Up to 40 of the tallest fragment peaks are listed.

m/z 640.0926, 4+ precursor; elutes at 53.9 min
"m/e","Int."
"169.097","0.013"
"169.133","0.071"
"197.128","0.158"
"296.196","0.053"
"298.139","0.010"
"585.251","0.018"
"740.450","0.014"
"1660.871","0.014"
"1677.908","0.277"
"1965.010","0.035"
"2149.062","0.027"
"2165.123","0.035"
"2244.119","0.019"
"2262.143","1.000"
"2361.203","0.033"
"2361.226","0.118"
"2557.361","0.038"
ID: PVVPAEATDPVEQRAQEAPRRQL (confidence 90%)
Formula: C109H181N35O36
Theoretical neutral mass: 2556.3408 Da
Error: +0.2 ppm
Cleavages seen: 6 of 22
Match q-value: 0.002
Protein: Cholecystokinin (Cck, P09240)
Position in protein: 22-44
Organism: Mus musculus
Residues whose order the peaks leave open: P1-V2, A5-E6, A7-D9, P10-E17, A18-L23
Ions assigned: 2262.143 (y(20)) | 1677.908 (y(14)) | 197.128 (b(2)) | 2361.226 (y(21)) | 169.133 (a(2)) | 296.196 (b(3)) | 1965.010 (y(17)) | 2165.123 (y(19)) | 2244.119 (y(20)-18) | 585.251 (int(PAEATD)) | 1660.871 (y(14)-17) | 740.450 (y(6)) | 169.097 (int(PA)) | 298.139 (int(PAE))

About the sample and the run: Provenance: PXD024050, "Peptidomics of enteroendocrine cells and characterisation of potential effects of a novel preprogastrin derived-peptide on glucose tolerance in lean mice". Sample from Mus musculus. No enzymatic digestion preceded the measurement of these peptides. Analysis was carried out on Q Exactive.